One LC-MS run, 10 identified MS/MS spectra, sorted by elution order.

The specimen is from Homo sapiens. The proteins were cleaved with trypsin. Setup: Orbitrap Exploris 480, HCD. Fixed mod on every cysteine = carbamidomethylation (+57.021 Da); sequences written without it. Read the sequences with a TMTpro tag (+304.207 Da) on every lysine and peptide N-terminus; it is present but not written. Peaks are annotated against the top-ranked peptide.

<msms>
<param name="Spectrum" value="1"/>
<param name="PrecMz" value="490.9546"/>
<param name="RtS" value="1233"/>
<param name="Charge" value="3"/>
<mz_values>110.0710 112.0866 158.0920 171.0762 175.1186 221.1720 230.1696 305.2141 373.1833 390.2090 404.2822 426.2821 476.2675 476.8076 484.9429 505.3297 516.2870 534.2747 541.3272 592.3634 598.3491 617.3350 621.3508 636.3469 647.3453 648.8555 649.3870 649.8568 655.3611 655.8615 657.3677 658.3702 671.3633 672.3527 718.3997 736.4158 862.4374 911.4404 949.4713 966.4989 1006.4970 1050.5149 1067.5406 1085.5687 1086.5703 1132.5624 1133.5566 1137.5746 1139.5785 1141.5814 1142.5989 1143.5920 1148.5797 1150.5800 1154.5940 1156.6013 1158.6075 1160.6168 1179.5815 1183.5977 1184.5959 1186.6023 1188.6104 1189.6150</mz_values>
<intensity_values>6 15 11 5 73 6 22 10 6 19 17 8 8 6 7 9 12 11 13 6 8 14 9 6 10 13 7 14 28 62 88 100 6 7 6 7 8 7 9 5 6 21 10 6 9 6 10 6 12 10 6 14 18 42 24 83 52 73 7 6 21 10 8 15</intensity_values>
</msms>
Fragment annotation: 175.1186: y1, 390.2090: y3, 112.0866: imm R-NH3, 541.3272: b4²⁺, 158.0920: y1-NH3, 305.2141: cleaved tag, 598.3491: b5²⁺, 426.2821: b2²⁺, 373.1833: y3-NH3, 476.8076: b3²⁺
Best candidate: NKTENTR
Match confidence: 0.90
Close rivals: none
Bonds covered: 5 of 6
Likely also present: VTSGSTTTTRR [z=3] - 505.3297: b2, 592.3634: b3, 649.3870: b4, 736.4158: b5, 966.4989: y9, 1067.5406: y10

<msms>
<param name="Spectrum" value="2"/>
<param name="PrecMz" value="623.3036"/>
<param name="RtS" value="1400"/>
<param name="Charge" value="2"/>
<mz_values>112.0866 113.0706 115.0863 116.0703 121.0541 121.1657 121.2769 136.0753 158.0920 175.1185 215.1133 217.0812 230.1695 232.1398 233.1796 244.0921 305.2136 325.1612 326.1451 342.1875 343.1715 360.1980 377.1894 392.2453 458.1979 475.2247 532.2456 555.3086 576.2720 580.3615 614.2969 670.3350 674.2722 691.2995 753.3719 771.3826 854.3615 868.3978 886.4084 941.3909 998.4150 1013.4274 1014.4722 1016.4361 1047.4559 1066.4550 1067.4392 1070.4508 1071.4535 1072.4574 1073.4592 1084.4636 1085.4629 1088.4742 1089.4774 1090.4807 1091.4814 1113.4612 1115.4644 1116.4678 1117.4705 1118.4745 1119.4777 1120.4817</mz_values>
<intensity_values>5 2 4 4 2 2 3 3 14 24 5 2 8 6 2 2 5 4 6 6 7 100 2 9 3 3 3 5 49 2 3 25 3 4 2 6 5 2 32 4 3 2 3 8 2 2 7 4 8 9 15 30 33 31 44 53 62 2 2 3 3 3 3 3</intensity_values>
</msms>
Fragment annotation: 360.1980: y3, 576.2720: y5, 886.4084: b5, 670.3350: b3, 175.1185: y1, 158.0920: y1-NH3, 392.2453: b1, 343.1715: y3-NH3, 232.1398: y2, 342.1875: y3-H2O, 771.3826: b4, 854.3615: y7, 305.2136: cleaved tag, 112.0866: imm R-NH3, 555.3086: b2, 215.1133: y2-NH3, 691.2995: y6, 475.2247: y4, 1014.4722: b6, 614.2969: parent-H2O²⁺, 458.1979: y4-NH3, 674.2722: y6-NH3, 136.0753: imm Y, 217.0812: internal DT, 244.0921: internal DQ, 753.3719: b4-H2O, 868.3978: b5-H2O
Best candidate: SYDTDQGR
Match confidence: 0.99
Close rivals: none
Bonds covered: 7 of 7

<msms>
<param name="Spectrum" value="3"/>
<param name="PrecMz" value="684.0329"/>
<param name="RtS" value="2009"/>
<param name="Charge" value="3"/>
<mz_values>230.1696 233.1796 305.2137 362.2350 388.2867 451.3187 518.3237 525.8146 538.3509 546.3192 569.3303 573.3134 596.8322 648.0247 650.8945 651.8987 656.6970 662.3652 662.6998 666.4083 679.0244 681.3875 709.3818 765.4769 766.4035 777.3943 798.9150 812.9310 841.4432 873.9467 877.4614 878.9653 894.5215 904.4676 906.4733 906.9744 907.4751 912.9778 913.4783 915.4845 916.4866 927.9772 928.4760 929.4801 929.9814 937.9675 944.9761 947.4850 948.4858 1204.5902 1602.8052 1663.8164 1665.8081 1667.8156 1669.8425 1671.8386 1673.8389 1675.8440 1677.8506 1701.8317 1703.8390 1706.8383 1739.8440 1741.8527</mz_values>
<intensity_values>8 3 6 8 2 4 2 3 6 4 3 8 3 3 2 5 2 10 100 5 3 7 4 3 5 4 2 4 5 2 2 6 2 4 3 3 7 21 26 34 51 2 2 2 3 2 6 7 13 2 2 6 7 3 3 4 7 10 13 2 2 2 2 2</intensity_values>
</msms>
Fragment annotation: 662.6998: parent-CH4SO³⁺, 362.2350: b1, 681.3875: a4, 305.2137: cleaved tag, 538.3509: y2, 766.4035: b5, 666.4083: y3, 709.3818: b4, 451.3187: y1, 1671.8386: y12-NH3, 546.3192: b3, 525.8146: y6²⁺, 569.3303: y7²⁺, 765.4769: y4, 894.5215: y5, 518.3237: a3
Best candidate: GPSYGM(ox)SREVQSK
Match confidence: 0.90
Close rivals: none
Bonds covered: 11 of 12

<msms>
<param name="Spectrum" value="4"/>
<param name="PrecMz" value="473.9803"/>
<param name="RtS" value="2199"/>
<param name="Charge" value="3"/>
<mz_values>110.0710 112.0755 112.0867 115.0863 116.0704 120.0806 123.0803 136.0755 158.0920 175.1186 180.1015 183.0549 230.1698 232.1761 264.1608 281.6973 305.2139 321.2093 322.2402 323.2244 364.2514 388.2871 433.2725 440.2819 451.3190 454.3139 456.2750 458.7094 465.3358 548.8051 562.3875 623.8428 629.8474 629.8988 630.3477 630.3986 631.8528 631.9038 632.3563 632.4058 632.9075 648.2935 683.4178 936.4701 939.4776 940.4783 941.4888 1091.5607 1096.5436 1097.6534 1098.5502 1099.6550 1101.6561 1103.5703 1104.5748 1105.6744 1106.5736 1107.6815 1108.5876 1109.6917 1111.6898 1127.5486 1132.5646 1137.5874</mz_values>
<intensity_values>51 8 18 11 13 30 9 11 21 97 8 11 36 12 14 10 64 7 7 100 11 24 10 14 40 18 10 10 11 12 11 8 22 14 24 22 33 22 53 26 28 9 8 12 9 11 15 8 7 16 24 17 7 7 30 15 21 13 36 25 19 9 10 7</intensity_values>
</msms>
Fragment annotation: 175.1186: y1, 305.2139: cleaved tag, 158.0920: y1-NH3, 112.0867: imm R-NH3, 454.3139: b3²⁺, 683.4178: y6
Best candidate: KVAPIQR
Match confidence: 0.90
Close rivals: none
Bonds covered: 3 of 6

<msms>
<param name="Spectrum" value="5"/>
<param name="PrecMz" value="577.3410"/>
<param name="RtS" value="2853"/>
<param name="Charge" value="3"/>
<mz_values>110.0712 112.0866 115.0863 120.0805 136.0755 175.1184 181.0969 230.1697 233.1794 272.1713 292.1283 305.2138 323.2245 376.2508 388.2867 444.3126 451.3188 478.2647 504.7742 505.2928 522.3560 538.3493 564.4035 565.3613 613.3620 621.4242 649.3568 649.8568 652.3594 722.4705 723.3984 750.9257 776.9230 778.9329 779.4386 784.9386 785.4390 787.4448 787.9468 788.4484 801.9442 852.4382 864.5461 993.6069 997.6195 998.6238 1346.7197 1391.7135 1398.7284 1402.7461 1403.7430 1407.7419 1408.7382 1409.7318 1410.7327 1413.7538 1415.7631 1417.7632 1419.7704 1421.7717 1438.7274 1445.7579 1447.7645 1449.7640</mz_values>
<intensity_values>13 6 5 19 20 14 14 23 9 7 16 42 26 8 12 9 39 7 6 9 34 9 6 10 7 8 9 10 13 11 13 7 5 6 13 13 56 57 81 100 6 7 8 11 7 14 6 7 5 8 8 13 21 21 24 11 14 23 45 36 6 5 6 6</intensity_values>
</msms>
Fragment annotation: 305.2138: cleaved tag, 451.3188: y1, 522.3560: y2, 120.0805: imm F, 652.3594: b3, 723.3984: b4, 722.4705: y4, 505.2928: b2, 376.2508: b1, 621.4242: y3, 852.4382: b5, 613.3620: y8²⁺, 112.0866: imm R-NH3, 504.7742: b6²⁺
Best candidate: AEFAERTVAK
Match confidence: 0.99
Close rivals: none
Bonds covered: 9 of 9

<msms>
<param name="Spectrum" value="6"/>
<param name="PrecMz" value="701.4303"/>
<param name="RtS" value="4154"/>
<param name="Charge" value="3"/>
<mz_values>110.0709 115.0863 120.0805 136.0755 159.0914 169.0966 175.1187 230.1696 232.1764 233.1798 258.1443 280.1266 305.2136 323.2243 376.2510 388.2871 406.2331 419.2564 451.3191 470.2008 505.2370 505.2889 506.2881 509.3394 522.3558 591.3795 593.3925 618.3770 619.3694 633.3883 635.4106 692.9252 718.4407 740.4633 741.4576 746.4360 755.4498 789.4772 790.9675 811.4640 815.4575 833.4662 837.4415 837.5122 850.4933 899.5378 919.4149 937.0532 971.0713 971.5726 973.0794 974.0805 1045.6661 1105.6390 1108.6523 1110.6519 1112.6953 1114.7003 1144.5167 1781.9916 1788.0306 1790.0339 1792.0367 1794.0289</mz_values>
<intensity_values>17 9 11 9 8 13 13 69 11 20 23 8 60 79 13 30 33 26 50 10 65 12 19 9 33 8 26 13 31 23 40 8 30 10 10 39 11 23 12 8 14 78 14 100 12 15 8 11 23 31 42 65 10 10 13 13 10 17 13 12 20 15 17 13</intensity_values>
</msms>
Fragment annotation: 837.5122: y5, 833.4662: b5, 305.2136: cleaved tag, 451.3191: y1, 635.4106: y6²⁺, 746.4360: b8-H2O²⁺, 522.3558: y2, 619.3694: b3, 718.4407: b4, 419.2564: b1, 593.3925: y3, 633.3883: b6²⁺, 506.2881: b2, 815.4575: b5-H2O, 790.9675: b9²⁺, 755.4498: b8²⁺, 120.0805: imm F, 740.4633: y4, 692.9252: y7²⁺, 591.3795: a3
Best candidate: NSLVDKPFAAK
Match confidence: 0.99
Close rivals: none
Bonds covered: 10 of 10

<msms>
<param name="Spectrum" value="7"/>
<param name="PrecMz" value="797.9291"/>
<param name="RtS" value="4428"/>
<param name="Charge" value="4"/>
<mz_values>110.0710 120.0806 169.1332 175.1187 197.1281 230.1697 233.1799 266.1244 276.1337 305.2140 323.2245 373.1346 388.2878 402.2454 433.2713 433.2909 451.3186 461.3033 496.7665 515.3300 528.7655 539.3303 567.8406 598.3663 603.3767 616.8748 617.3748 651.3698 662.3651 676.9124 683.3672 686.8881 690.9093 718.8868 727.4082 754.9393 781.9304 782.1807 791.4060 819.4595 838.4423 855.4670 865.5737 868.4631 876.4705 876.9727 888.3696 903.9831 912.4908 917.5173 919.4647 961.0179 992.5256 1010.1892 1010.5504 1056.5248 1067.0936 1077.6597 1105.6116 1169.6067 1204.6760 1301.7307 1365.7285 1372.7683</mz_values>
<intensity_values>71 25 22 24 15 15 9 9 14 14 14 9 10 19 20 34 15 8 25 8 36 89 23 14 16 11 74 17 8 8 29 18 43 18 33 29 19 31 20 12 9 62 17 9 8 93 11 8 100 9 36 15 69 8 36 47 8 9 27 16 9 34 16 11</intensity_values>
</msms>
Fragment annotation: 912.4908: b11²⁺, 876.9727: b10²⁺, 539.3303: b4²⁺, 617.3748: b6²⁺, 110.0710: imm H, 992.5256: y9-CH4SO, 855.4670: y8-CH4SO, 1056.5248: y9, 690.9093: b7²⁺, 528.7655: y9²⁺, 1010.5504: b13²⁺, 919.4647: y8, 433.2909: b2²⁺, 1301.7307: y12-CH4SO, 727.4082: y7-CH4SO, 782.1807: parent-CH4SO⁴⁺ iso1, 683.3672: y12²⁺, 754.9393: b8²⁺, 1105.6116: y10-CH4SO, 120.0806: imm F, 496.7665: y9-CH4SO²⁺, 175.1187: y1, 567.8406: b5²⁺, 169.1332: internal PV-CO, 433.2713: b1, 791.4060: y7, 402.2454: y4, 781.9304: parent-CH4SO⁴⁺, 686.8881: y13-CH4SO²⁺, 718.8868: y13²⁺, 651.3698: y12-CH4SO²⁺, 865.5737: b2, 1169.6067: y10, 1365.7285: y12, 961.0179: b12²⁺, 197.1281: internal PV, 305.2140: cleaved tag, 598.3663: y6-CH4SO, 276.1337: internal FQ, 819.4595: b9²⁺, 1372.7683: y13-CH4SO, 266.1244: internal HQ, 1077.6597: b4, 373.1346: internal QED, 1204.6760: y11-CH4SO, 868.4631: b10-NH3²⁺, 1067.0936: b14²⁺, 903.9831: b11-NH3²⁺, 662.3651: y6, 515.3300: y5
Best candidate: QKPDGVFQEDAPVIHQEM(ox)IGGLR
Match confidence: 0.99
Close rivals: none
Bonds covered: 19 of 22

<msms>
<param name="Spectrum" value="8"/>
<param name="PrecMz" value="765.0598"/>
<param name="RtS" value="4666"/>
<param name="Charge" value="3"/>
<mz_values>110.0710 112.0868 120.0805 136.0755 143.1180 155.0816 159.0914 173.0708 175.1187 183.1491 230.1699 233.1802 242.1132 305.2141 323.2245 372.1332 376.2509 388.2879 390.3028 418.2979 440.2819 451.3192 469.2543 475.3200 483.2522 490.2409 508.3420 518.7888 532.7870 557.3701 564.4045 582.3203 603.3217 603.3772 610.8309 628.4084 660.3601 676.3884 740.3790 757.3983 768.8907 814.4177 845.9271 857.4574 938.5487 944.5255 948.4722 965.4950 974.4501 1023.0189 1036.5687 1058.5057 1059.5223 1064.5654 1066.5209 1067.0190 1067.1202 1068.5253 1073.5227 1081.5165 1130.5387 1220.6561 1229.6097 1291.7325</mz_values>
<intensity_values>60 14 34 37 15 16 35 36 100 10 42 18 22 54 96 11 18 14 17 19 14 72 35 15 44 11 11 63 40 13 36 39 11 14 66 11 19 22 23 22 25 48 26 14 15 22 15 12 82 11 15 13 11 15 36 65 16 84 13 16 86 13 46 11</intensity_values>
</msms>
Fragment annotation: 175.1187: y1, 323.2245: b3²⁺, 1130.5387: y10, 974.4501: y8, 610.8309: b8²⁺, 305.2141: cleaved tag, 814.4177: y7, 1229.6097: y11, 483.2522: b5²⁺, 532.7870: b6²⁺, 582.3203: b7²⁺, 159.0914: imm W, 845.9271: b13²⁺, 768.8907: b11²⁺, 740.3790: b10²⁺, 757.3983: y6, 660.3601: b9²⁺, 155.0816: internal GP, 1036.5687: a6, 948.4722: b5-NH3, 1064.5654: b6, 112.0868: imm R-NH3, 1073.5227: y9, 557.3701: b2-NH3, 1220.6561: b8, 965.4950: b5, 628.4084: b3-NH3, 603.3217: y4, 490.2409: y3, 372.1332: internal CGPG
Best candidate: RLACCVVGVCGPGLWER
Match confidence: 0.98
Close rivals: none
Bonds covered: 11 of 16

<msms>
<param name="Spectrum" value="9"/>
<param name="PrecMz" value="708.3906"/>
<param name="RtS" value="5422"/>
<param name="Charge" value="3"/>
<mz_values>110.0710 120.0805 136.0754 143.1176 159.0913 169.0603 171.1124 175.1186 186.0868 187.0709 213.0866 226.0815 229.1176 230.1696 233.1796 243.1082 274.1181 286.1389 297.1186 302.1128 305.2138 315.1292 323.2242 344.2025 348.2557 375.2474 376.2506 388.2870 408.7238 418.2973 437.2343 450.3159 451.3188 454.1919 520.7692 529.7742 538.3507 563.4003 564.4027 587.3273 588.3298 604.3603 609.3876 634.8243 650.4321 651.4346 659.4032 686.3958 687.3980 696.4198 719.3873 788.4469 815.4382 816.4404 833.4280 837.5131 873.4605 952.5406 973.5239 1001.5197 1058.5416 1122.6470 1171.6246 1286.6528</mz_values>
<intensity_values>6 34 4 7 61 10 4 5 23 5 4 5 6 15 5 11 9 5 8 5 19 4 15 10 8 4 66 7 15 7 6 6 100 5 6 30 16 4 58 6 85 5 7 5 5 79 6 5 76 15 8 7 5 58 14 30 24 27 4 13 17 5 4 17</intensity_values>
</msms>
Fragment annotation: 451.3188: y1, 588.3298: b3, 651.4346: y3, 687.3980: b4, 376.2506: b1, 159.0913: imm W, 816.4404: b5, 564.4027: y2, 837.5131: y4, 952.5406: y5, 873.4605: b6, 186.0868: internal GQ, 305.2138: cleaved tag, 1286.6528: b10, 1058.5416: b8, 1001.5197: b7, 243.1082: internal GQG, 169.0603: internal EG-H2O, 274.1181: internal WS, 297.1186: internal EGQ-H2O, 348.2557: a1, 788.4469: a5, 143.1176: internal GL-CO, 229.1176: internal VE, 659.4032: a4, 286.1389: internal VEG, 187.0709: internal EG, 302.1128: internal DW, 1122.6470: y7, 973.5239: a7, 213.0866: internal PD, 171.1124: internal GL, 1171.6246: b9, 315.1292: internal EGQ
Best candidate: APDVEGQGLDWSLK
Match confidence: 0.99
Close rivals: none
Bonds covered: 12 of 13

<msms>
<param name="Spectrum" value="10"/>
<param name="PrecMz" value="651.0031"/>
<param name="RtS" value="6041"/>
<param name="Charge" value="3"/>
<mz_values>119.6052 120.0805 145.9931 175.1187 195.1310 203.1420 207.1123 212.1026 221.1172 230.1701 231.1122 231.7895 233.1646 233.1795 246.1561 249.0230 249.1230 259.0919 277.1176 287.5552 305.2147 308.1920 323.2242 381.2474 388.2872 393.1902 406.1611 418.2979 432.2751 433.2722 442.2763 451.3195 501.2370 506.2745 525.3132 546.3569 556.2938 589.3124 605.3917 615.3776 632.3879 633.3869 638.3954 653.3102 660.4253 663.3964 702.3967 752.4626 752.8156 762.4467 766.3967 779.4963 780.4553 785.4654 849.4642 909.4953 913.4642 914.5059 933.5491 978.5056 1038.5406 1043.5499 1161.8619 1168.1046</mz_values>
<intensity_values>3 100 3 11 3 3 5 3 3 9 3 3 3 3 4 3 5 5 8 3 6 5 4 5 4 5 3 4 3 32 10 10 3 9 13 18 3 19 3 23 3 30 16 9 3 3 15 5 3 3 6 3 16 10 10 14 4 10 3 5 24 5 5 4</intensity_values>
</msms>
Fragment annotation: 120.0805: imm F, 433.2722: b1, 633.3869: b3, 1038.5406: b6, 615.3776: b3-H2O, 589.3124: y5-CH4SO, 546.3569: b2, 780.4553: b4, 702.3967: y6-CH4SO, 909.4953: b5, 175.1187: y1, 442.2763: y4-CH4SO, 849.4642: y7-CH4SO, 653.3102: y5, 506.2745: y4, 277.1176: internal FE, 766.3967: y6, 305.2147: cleaved tag, 393.1902: y3, 752.4626: a4, 259.0919: internal EE, 249.1230: internal FE-CO, 978.5056: y8-CH4SO, 246.1561: y2, 913.4642: y7, 762.4467: b4-H2O, 406.1611: internal FEE, 605.3917: a3
Best candidate: QLSFEEFIM(ox)LM(ox)AR
Match confidence: 0.99
Close rivals: none
Bonds covered: 12 of 12